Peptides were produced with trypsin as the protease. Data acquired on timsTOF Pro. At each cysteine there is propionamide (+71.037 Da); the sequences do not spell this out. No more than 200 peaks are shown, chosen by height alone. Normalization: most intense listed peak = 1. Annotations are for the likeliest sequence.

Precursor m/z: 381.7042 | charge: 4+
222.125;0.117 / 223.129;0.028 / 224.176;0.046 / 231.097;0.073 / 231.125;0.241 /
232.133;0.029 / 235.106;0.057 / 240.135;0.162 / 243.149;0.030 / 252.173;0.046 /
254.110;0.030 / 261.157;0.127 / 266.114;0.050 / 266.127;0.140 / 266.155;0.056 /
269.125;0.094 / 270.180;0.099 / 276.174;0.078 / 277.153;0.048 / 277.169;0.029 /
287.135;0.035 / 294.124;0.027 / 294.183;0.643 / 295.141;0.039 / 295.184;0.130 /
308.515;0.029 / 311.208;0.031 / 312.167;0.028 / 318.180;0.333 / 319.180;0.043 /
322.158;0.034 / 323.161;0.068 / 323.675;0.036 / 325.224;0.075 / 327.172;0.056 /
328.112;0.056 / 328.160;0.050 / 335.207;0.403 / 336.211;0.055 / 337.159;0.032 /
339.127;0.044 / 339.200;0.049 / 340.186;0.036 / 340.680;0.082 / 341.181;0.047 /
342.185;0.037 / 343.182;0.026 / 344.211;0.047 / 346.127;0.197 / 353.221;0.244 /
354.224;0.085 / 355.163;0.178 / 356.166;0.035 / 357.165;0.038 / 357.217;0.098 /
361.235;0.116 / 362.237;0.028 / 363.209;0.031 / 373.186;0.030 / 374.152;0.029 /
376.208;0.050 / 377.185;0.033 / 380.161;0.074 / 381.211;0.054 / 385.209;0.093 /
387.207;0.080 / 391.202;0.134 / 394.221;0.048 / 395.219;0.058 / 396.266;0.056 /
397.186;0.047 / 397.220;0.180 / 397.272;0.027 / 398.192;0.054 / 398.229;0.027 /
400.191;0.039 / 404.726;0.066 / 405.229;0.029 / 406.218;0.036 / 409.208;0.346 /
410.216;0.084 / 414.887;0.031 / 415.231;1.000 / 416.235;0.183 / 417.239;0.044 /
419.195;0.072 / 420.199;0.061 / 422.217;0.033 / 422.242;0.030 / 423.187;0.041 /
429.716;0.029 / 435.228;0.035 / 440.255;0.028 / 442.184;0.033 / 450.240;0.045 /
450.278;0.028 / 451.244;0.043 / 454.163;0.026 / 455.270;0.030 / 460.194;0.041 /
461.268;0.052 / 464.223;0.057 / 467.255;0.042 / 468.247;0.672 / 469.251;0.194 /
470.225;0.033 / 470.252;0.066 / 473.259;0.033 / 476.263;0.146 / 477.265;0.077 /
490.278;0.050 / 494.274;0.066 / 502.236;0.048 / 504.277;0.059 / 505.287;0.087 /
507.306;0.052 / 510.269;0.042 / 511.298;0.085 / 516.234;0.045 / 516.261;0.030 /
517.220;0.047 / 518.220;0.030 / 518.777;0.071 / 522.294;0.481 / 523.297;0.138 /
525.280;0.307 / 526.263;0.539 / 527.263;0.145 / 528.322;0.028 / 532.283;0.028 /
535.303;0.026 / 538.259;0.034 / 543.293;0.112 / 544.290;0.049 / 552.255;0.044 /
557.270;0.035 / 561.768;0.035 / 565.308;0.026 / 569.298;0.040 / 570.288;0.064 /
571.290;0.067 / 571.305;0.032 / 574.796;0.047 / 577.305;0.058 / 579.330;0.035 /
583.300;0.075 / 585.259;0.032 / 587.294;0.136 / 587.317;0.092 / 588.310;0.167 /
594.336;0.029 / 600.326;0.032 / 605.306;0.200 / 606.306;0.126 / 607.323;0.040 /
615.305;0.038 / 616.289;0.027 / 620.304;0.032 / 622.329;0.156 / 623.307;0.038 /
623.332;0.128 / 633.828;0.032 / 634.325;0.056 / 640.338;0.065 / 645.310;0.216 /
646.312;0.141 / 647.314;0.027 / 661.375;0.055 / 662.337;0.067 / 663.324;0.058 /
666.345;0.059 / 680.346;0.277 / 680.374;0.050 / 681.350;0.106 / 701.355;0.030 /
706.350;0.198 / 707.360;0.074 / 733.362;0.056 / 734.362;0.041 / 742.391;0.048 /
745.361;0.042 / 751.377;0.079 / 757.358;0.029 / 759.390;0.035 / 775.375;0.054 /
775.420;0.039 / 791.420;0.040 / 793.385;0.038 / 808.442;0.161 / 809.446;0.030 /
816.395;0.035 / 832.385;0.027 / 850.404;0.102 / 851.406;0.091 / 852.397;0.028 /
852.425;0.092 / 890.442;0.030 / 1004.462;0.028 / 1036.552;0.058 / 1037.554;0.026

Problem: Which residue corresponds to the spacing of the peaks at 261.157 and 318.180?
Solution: The gap comes to 57.023. The residue that fits is glycine (G), residue mass 57.021.

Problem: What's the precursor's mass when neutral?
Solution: 1522.788 Da, obtained as 4 × (m/z − 1.00728).

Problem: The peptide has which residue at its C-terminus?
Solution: Lysine (K).

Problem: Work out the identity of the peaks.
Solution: 261.157 -> y3 +GGK, 318.180 -> y4 +G, 415.231 -> y5 +P, 543.293 -> y6 +Q, 680.346 -> y7 +H, 340.680 -> y7++, 808.442 -> y8 +K, 404.726 -> y8++, 461.268 -> y9++ +L, 1036.552 -> y10 +N[+0.9840], 518.777 -> y10++, 583.300 -> y11++ +E, 633.828 -> y12++ +T, 526.263 -> y6-NH3, 663.324 -> y7-NH3, 791.420 -> y8-NH3, 510.269 -> y10-NH3++, 574.796 -> y11-NH3++, 240.135 -> b3-H2O, 470.225 -> b5-H2O, 585.259 -> b6-H2O, 623.307 -> b12-H2O++, 269.125 -> int(PGGG), 328.112 -> int(TEN[+0.9840]-H2O), 346.127 -> int(TEN[+0.9840]), 357.217 -> int(N[+0.9840]LK), 394.221 -> int(KHQ), 420.199 -> int(HQPG), 494.274 -> int(N[+0.9840]LKH), 507.306 -> int(LKHQ), 341.181 -> y7++ 13C, 405.229 -> y8++ 13C, 416.235 -> y5 13C, 417.239 -> y5 13C2, 527.263 -> y6-NH3 13C, 681.350 -> y7 13C, 809.446 -> y8 13C, 1037.554 -> y10 13C

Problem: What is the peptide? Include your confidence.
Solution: IGSTEN[+0.9840]LKHQPGGGK
Probability correct: 95%

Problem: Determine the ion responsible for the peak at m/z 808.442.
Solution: m/z 808.442 is y8: the last 8 residues (KHQPGGGK), charge 1+.

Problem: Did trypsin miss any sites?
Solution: Total missed: 1 (after K8).